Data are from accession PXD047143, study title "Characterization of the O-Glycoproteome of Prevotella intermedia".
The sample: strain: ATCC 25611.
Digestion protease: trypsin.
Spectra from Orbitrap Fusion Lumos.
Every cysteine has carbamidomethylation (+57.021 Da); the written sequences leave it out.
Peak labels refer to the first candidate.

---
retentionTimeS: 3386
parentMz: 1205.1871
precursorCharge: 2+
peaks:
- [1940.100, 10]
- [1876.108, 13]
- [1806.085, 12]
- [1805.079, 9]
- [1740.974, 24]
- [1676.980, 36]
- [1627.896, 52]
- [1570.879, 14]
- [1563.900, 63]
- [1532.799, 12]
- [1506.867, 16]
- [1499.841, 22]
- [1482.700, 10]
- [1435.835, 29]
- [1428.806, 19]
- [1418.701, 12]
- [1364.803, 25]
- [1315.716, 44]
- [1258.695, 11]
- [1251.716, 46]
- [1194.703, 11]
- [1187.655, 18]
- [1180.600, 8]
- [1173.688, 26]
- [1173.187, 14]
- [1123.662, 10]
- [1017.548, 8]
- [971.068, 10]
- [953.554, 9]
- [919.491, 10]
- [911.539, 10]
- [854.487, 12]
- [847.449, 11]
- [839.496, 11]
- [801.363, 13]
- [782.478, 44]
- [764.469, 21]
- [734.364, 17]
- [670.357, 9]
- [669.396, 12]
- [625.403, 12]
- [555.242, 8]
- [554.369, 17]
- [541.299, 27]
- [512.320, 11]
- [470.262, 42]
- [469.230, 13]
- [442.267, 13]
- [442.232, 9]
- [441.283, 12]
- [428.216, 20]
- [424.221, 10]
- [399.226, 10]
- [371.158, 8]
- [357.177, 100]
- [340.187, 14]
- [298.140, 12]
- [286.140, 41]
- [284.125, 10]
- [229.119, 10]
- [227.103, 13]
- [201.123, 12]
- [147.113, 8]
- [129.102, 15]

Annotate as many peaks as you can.
286.140,b3+
357.177,b4+
399.226,int(DVAI)
442.267,a5+
470.262,b5+
541.299,b6+
669.396,b7+
734.364,y8+
764.469,b8-H2O+
782.478,b8+
839.496,b9+
847.449,y9+
854.487,y10-CH4SO+
953.554,y11-CH4SO+
1017.548,y11+
1123.662,y13-CH4SO+
1173.187,precursor-CH4SO++
1173.688,precursor-CH4SO++ M+1
1187.655,y13+
1194.703,y14-CH4SO+
1251.716,y15-CH4SO+
1258.695,y14+
1315.716,y15+
1364.803,y16-CH4SO+
1428.806,y16+
1435.835,y17-CH4SO+
1499.841,y17+
1563.900,y19-CH4SO+
1570.879,y18+
1627.896,y19+
1676.980,y20-CH4SO+
1740.974,y20+
1805.079,y21-CH4SO+
1806.085,y21-CH4SO+ M+1
1876.108,y22-CH4SO+
1940.100,y22+

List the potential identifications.
ADVAIAKLGAAIGAGLVAIGAGM(+15.99)GIGR (firm)

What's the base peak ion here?
That's b4+ at m/z 357.177, in other words the first 4 residues (ADVA), charge 1+.

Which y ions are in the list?
y8, y9, y11, y13, y14, y15, y16, y17, y18, y19, y20 and y22.

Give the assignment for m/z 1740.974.
m/z 1740.974 is due to y20+, that is, the last 20 residues (LGAAIGAGLVAIGAGMGIGR), charge 1+.

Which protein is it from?
ATP synthase subunit c (atpE, A0A0H5BKT8), residues 7 to 33.